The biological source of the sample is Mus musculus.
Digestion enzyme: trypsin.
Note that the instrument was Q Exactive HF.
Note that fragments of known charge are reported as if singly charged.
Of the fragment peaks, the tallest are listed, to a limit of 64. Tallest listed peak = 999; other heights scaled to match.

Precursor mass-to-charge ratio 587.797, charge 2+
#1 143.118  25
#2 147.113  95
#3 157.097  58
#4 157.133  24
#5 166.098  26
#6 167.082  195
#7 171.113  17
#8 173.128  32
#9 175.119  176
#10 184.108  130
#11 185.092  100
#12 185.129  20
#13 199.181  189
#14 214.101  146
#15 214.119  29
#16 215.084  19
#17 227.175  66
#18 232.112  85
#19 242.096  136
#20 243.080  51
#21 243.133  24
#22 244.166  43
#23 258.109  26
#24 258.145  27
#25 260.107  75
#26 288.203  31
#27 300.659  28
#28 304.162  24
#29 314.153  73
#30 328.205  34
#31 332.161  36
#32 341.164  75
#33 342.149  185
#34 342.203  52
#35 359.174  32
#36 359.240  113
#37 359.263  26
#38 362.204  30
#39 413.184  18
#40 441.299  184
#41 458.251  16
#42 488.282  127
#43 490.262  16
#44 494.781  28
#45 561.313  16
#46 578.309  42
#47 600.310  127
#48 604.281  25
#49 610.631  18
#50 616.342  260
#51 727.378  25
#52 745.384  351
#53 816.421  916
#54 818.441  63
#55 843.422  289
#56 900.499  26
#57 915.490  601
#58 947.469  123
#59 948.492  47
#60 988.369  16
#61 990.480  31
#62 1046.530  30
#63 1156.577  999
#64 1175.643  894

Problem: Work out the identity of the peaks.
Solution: y1 +R 175.119 | y2 +I 288.203 | y3 +A 359.240 | y4 +E 488.282 | y5 +Q 616.342 | y6 +E 745.384 | y7 +A 816.421 | y8 +V 915.490 | y8++ 458.251 | y9 +M 1046.530 | b2 +QM 260.107 | b3 +V 359.174 | y6-H2O 727.378 | b2-H2O 242.096 | b2-NH3 243.080 | b3-H2O 341.164 | b3-NH3 342.149 | b4-NH3 413.184 | a2 232.112 | int. VA-CO 143.118 | int. AI-CO 157.133 | int. VA 171.113 | int. AI 185.129 | int. EQ 258.109

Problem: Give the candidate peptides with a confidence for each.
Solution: QMVAEQEAIR
Reliability: 0.99